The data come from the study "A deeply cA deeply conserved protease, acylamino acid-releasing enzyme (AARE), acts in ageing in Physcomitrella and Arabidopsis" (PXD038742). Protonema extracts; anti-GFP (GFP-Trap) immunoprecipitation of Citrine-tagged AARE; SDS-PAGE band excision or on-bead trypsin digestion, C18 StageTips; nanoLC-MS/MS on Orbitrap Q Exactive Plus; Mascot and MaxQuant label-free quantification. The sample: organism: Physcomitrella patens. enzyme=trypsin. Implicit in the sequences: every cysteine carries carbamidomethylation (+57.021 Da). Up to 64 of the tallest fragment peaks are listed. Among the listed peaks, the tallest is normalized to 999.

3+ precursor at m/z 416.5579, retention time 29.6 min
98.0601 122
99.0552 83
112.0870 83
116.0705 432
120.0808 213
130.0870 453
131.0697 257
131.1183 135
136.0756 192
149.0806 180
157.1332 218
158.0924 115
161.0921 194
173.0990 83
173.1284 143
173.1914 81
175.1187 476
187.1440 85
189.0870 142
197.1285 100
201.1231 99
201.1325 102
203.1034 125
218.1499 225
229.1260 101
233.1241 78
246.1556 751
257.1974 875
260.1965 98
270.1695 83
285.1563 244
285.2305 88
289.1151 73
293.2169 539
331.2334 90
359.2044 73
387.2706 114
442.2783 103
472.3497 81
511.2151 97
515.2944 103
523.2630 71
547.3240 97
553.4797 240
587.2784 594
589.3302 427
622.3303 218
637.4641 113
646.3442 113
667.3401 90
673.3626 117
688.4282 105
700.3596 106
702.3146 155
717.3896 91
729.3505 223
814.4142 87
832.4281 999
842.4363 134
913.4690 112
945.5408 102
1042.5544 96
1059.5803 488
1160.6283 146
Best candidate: STNSRLEELAK
Certainty: 99%
Next best: -
PTMs: none
Monoisotopic mass: 1246.6517 Da
Intensity explained: 16%
Cleavages seen: 5 of 10
Protein match: AAA+ ATPase domain-containing protein (LOC112294509, A0A2K1J4S3)
Measured neutral mass: 1246.652 Da
Peak identities:
- 1059.5803: y9
- 130.0870: y1-NH3
- 218.1499: y2
- 161.0921: a2
- 1160.6283: y10
- 189.0870: b2
- 945.5408: y8
- 201.1231: y2-NH3
- 1042.5544: y9-NH3
- 331.2334: y3
- 112.0870: imm R-NH3